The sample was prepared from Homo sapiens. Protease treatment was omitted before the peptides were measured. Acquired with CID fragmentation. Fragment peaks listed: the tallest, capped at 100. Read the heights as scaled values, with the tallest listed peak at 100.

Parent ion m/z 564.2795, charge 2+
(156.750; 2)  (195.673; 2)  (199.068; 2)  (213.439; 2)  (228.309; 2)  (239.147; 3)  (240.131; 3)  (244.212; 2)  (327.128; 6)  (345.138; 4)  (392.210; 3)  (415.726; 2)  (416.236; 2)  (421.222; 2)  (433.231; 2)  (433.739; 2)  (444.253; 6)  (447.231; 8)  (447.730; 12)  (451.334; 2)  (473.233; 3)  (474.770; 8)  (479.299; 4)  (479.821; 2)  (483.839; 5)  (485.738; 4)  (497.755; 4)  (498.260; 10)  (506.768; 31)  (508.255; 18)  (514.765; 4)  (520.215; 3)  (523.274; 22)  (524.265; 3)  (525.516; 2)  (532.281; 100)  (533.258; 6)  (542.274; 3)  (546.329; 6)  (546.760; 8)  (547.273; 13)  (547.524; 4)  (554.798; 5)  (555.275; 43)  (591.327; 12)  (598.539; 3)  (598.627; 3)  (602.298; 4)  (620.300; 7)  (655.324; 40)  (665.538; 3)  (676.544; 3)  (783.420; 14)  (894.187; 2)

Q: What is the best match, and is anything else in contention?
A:
#1 DTQKFSVM(ox)R (prob. 0.99)

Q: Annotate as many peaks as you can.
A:
m/z 532.281: parent-CH4SO 2+
m/z 555.275: parent-H2O 2+
m/z 655.324: y5
m/z 506.768: y8 2+
m/z 508.255: y4
m/z 783.420: y6
m/z 447.730: y7-NH3 2+
m/z 591.327: y5-CH4SO
m/z 498.260: y8-NH3 2+
m/z 447.231: y7-H2O 2+
m/z 620.300: b5
m/z 327.128: b3-H2O
m/z 444.253: y4-CH4SO
m/z 602.298: b5-H2O
m/z 497.755: y8-H2O 2+
m/z 345.138: b3
m/z 392.210: y6 2+
m/z 473.233: b4
m/z 421.222: y3
m/z 199.068: b2-H2O

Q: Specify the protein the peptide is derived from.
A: DNA replication licensing factor MCM2 (MCM2, P49736), residues 804 to 812.